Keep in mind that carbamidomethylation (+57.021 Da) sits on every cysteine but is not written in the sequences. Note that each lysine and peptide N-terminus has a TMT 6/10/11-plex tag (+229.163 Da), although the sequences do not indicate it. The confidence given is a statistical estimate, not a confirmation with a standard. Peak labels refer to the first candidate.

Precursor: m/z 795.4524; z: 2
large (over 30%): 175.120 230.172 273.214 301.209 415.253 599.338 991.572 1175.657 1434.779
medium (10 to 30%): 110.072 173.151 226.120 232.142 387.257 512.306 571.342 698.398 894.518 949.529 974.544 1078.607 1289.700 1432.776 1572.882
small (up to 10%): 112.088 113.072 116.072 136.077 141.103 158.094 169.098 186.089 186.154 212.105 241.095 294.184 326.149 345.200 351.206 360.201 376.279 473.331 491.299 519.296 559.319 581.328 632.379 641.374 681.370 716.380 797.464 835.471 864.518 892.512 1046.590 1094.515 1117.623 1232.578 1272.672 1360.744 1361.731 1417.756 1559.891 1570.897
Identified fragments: 112.088 = Imm-R-NH3, 141.103 = int PA-CO, 158.094 = y1-NH3, 169.098 = int PA, 175.120 = y1, 186.089 = int GQ, 212.105 = int NP, 226.120 = int GPA, 230.172 = cleaved tag, 273.214 = a1, 294.184 = int PPV, 301.209 = b1, 351.206 = int PPVG, 360.201 = y3, 387.257 = a2, 415.253 = b2, 512.306 = b3, 519.296 = int PPVGPA, 571.342 = a4, 581.328 = b4-H2O, 599.338 = b4, 641.374 = y6, 681.370 = y7-NH3, 698.398 = y7, 797.464 = y8, 864.518 = a7, 892.512 = b7, 894.518 = y9, 949.529 = b8, 974.544 = y10-NH3, 991.572 = y10, 1046.590 = b9, 1078.607 = y11, 1117.623 = b10, 1175.657 = y12, 1272.672 = y13-NH3, 1289.700 = y13
Best candidate: ANPSPPVGPALGQR
Estimated probability: 99%
Elemental formula: C67[13C]4H117N20[15N]O20 | Monoisotopic mass: 1588.8888 Da | Precursor mass error: +0.9 ppm | Intensity explained: 74% | Bonds covered: 12 of 13 | Source protein: Large ribosomal subunit protein uL11 (rplK, Q0K602) | Protein positions: 18-31 | Taxon: Cupriavidus necator | Precursor neutral mass: 1588.890 Da | Order not shown by the fragments: G12-Q13

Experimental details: Biological source: Cupriavidus necator H16. Recorded for this sample: strain: H16; material: cells. Digested with trypsin. The data come from Q Exactive. Fragment peaks have been charge-reduced to 1+ wherever their charge could be determined.